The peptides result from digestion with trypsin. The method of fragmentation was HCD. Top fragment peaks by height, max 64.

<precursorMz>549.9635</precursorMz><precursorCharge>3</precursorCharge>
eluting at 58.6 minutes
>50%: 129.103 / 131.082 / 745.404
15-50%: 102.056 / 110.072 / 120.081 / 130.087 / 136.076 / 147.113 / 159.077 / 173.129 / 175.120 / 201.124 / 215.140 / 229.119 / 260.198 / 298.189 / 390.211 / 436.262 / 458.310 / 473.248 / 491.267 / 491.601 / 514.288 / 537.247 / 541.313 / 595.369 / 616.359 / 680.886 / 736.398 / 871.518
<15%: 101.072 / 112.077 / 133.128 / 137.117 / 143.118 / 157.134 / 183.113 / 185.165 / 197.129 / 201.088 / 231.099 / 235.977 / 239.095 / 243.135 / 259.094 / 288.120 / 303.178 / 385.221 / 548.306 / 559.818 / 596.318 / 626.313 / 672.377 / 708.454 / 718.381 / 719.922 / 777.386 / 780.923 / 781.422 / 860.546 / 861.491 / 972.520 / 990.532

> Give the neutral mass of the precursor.
The expression (m/z − 1.00728) × 3 evaluates to 1646.869 Da.

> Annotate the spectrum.
y1 +K = 147.113; y2 +I = 260.198; y7 = 861.491; y8 +E = 990.532; y9(2+) +K = 559.818; y10(2+) +L = 616.359; y11(2+) +E = 680.886; y12(2+) +E = 745.404; y13(2+) +A = 780.923; b2 +SA = 159.077; b3 +E = 288.120; y1-H2O = 129.103; y1-NH3 = 130.087; y8-H2O = 972.520; y12-H2O(2+) = 736.398; a2 = 131.082; imm(Q) = 101.072; imm(E) = 102.056; y13(2+) iso1 = 781.422

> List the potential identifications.
SAEELKEMQDKVIK (99%)

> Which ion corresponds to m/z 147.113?
m/z 147.113 is due to y1, that is, the last residue (K), charge 1+.

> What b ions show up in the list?
b2 and b3.

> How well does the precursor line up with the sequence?
With a calculated m/z of 549.9589, the error comes to +8.3 ppm.